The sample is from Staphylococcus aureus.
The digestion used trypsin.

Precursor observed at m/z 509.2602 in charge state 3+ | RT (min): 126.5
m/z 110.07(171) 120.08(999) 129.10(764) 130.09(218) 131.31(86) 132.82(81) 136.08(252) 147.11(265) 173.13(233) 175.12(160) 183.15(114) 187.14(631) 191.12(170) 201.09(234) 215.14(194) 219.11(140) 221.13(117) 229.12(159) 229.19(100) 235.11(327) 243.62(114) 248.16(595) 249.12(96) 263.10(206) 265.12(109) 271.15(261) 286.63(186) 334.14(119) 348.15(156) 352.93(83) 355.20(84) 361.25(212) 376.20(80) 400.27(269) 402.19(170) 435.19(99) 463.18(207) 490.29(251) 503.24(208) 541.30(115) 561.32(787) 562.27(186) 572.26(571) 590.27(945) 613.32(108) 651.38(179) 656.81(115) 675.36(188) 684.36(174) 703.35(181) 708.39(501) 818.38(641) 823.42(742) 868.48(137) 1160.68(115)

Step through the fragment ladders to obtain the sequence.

The precursor m/z of 509.2602 at charge 3+ translates to a neutral mass of 1524.759 Da.

We read the y series from the C-terminus, starting from water plus a proton (19.018):
y1 147.11: +128.09 = K
y2 248.16: +101.05 = T
y3 361.25: +113.09 = L/I
y4 490.29: +129.04 = E
y5 561.32: +71.03 = A
y6 708.39: +147.07 = F
y7 823.42: +115.03 = D
Interval from the last y ion to the full peptide (MH+): 702.35 = residues left unassigned

b-ion series, N-terminus onward, starting at 1.007 (a proton):
b2 271.15: +270.14 = a gap that could be N + R
b3 402.19: +131.04 = M
b4 503.24: +101.05 = T
b5 590.27: +87.03 = S
b6 703.35: +113.08 = L/I
b7 818.38: +115.03 = D

The steps fix <gap 270.14>MTSLDFAELTK, where a mass stands for residues that they leave open. Leu and Ile weigh the same, so both are written L.

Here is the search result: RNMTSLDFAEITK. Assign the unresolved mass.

Gap 270.14 -> RN (270.144)
Total: 1524.761 Da calculated, 1524.759 Da from the precursor.

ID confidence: 99%
Ion assignments: 120.08 immonium F; 129.10 y1-H2O; 130.09 y1-NH3; 147.11 y1; 187.14 int. IT-CO; 191.12 int. FA-CO; 201.09 int. AE; 215.14 int. IT; 219.11 int. FA; 229.12 int. LD; 235.11 int. DF-CO; 248.16 y2; 263.10 int. DF; 271.15 b2; 286.63 b5-H2O^2; 334.14 int. DFA; 348.15 int. FAE; 361.25 y3; 402.19 b3; 463.18 int. DFAE; 490.29 y4; 503.24 b4; 561.32 y5; 572.26 b5-H2O; 590.27 b5; 675.36 a6; 703.35 b6; 708.39 y6; 818.38 b7; 823.42 y7